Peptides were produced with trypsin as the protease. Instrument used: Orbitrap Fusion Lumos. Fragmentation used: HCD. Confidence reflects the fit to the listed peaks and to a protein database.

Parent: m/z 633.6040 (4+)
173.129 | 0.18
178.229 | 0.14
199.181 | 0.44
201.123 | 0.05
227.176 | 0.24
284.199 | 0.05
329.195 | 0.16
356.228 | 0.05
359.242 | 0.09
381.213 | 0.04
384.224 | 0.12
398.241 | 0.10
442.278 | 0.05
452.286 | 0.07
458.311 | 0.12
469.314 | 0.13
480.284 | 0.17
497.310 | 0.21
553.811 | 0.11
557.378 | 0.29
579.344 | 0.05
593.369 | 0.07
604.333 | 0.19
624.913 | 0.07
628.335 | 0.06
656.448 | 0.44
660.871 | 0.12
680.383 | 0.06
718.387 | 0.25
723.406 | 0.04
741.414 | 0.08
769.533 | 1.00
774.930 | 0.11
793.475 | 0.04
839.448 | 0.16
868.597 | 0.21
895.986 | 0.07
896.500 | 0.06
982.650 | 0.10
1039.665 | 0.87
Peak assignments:
173.129 a2
201.123 b2
329.195 y3
442.278 y4
553.811 y10++
579.344 y5
604.333 y11++
628.335 b7
660.871 y12++
680.383 y6
718.387 y13++
723.406 b8-H2O
741.414 b8
774.930 y14++
793.475 y7
839.448 y15++
895.986 y16++
Potential peptides:
1. SLGGLAELLELDLTANQLTHLPGR [99%]
Explained intensity: 26% | Bonds covered: 14 of 23 | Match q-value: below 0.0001 | Observed mass: 2530.387 Da | Residues whose order the peaks leave open: S1-L2, G3-E7, A15-Q17, P22-R24
Probably co-isolated: LLGNVLVVVLAR (2+, m/z 633.42): b2 227.176, b3 284.199, y3 359.242, b4 398.241, y4 458.311, b5 497.310, y5 557.378, y6 656.448, y7 769.533, y8 868.597, y10 1039.665